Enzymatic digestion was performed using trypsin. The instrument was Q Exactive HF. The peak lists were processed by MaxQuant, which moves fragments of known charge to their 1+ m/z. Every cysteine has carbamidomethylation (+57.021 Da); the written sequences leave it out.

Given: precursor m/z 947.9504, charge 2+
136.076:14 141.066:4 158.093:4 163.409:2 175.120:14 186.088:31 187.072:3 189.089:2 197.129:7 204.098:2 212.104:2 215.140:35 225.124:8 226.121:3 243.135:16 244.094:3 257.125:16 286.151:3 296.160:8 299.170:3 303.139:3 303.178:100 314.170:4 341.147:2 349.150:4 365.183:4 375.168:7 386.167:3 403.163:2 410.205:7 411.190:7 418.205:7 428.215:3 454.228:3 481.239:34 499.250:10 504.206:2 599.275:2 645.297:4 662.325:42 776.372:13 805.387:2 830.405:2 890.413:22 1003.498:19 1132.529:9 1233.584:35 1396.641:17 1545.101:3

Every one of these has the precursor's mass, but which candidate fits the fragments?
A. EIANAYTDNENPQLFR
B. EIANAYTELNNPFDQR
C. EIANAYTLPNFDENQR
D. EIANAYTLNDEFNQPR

B, namely EIANAYTELNNPFDQR. Ion matches (b and y): 9 for A, 14 for B, 10 for C and 9 for D.

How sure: confident
Peaks accounted for:
136.076: immonium Y
158.093: y1-NH3+
175.120: y1+
186.088: int. AN
212.104: int. NP
215.140: a2+
225.124: b2-H2O+
243.135: b2+
244.094: int. DQ
257.125: int. ANA
286.151: y2-NH3+
296.160: b3-H2O+
299.170: int. IAN
303.178: y2+
314.170: b3+
349.150: int. NAY
410.205: b4-H2O+
411.190: b4-NH3+
418.205: y3+
428.215: b4+
481.239: b5-H2O+
499.250: b5+
645.297: b6-NH3+
662.325: b6+
776.372: y6+
890.413: y7+
1003.498: y8+
1132.529: y9+
1233.584: b11+
1396.641: y11+